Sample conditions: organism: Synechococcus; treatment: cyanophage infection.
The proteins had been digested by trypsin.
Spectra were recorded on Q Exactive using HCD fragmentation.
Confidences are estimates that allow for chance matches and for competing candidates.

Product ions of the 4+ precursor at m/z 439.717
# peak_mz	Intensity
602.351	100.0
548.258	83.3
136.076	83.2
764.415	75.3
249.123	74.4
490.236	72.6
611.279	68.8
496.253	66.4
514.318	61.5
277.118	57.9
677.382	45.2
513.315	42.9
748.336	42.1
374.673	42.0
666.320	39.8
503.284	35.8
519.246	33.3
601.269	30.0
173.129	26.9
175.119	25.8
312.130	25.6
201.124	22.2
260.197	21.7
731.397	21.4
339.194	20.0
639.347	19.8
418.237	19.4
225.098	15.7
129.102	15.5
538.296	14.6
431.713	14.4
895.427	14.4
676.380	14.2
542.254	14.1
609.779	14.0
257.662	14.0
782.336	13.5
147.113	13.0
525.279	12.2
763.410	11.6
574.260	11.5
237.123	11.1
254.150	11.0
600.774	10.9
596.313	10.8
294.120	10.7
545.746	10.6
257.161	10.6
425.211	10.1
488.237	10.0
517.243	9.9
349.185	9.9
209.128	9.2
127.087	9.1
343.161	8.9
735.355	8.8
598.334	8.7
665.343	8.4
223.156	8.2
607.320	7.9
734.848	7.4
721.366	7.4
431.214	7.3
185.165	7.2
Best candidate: LSSHLQN[Deamidated]NIHDFSSR
Confidence: favoured
Close rivals: LSSHLQNN[Deamidated]IHDFSSR - outside chance
Localization is not certain.
Observed mass: 1754.839 Da
Fragment ions, taking the likeliest candidate:
* 175.119 = y1+
* 349.185 = y3+
* 496.253 = y4+
* 611.279 = y5+
* 748.336 = y6+
* 374.673 = y6++
* 431.214 = y7++
* 488.237 = y8++
* 545.746 = y9++
* 609.779 = y10++
* 666.320 = y11++
* 734.848 = y12++
* 490.236 = y12+++
* 519.246 = y13+++
* 548.258 = y14+++
* 201.124 = b2+
* 425.211 = b4+
* 538.296 = b5+
* 895.427 = b8+
* 600.774 = y10-H2O++
* 601.269 = y10-NH3++
* 173.129 = a2+
* 294.120 = internal-SSH-H2O
* 312.130 = internal-SSH
* 343.161 = internal-N[Deamidated]NI
* 735.355 = y12++ M+1